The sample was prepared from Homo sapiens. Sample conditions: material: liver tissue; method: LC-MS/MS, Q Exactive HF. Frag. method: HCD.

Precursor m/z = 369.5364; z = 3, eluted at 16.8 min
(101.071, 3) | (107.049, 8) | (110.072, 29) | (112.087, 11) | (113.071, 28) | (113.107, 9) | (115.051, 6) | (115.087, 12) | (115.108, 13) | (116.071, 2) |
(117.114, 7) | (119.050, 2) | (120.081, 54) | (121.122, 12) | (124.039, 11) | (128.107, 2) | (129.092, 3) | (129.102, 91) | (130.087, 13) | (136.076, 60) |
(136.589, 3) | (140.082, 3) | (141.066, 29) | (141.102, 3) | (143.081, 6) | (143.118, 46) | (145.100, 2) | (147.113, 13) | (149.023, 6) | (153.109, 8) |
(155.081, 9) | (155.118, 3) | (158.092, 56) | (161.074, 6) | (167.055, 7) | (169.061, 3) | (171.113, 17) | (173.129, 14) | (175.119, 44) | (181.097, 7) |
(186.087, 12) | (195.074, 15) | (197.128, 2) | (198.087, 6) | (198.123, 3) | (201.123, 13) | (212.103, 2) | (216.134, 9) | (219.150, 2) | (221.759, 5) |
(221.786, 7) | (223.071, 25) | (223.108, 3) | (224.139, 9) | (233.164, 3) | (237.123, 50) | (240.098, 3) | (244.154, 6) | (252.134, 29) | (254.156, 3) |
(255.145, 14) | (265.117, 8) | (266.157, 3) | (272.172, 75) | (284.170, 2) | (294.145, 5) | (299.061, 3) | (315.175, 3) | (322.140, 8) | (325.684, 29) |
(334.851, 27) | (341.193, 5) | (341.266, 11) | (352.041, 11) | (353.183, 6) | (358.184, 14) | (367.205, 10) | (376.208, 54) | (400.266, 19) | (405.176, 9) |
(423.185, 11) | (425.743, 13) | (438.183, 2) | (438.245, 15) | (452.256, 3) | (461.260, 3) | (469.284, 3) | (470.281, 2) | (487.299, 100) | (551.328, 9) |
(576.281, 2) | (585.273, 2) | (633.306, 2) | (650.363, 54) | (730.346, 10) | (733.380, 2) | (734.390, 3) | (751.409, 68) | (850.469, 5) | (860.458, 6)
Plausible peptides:
  NAAVTYSKPR	confident, 99%
Intensity explained: 55%
Bond coverage: 8 of 9
Neutral mass: 1105.587 Da
Residues the ladder does not order: N1-A2
Explained peaks: 112.087 Imm-R-NH3, 115.087 internal AA-CO, 136.076 Imm-Y, 136.589 y_2++, 143.081 internal AA, 143.118 internal AV-CO, 158.092 a_2+, 169.061 b_2-NH3+, 171.113 internal AV, 173.129 internal VT-CO, 175.119 y_1+, 186.087 b_2+, 198.123 internal SK-H2O, 201.123 internal VT, 216.134 internal SK, 237.123 internal TY-CO, 240.098 b_3-NH3+, 244.154 y_4++, 255.145 y_2-NH3+, 265.117 internal TY, 272.172 y_2+, 325.684 y_5++, 367.205 y_6-H2O++, 376.208 y_6++, 400.266 y_3+, 425.743 y_7++, 452.256 y_8-H2O++, 461.260 y_8++, 469.284 y_4-H2O+, 487.299 y_4+, 650.363 y_5+, 734.390 y_6-NH3+, 751.409 y_6+